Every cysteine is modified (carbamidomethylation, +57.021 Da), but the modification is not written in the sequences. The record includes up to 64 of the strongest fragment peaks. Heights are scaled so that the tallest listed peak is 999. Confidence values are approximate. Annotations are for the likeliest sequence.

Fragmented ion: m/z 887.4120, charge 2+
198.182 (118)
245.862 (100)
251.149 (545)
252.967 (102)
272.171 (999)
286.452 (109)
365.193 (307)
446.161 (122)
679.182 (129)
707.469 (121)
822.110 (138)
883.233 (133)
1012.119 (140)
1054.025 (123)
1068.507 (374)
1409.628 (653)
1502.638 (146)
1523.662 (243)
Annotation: 272.171 y2 +PR, 1068.507 y10, 1409.628 y13 +PDE, 1523.662 y14 +N, 251.149 b2 +IH, 365.193 b3 +N, 1502.638 b14
Matches:
1. IHNPDEPSSAPNQDPR - strong
Modified residues: none | Chemical formula: C73H112N24O28 | Calculated mass: 1772.8078 Da | Precursor mass error: +0.9 ppm | Explained intensity: 71% | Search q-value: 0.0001 | Organism: Chaetomium thermophilum | Neutral mass: 1772.809 Da | Residues whose order the peaks leave open: I1-H2, P4-E6, P7-D14, P15-R16

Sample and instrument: Organism of origin: Thermochaetoides thermophila. Sample conditions: material: purified mitochondrial complex I. Protease for the digest: trypsin. Tandem mass spectra were obtained on Orbitrap Fusion Lumos by means of HCD fragmentation.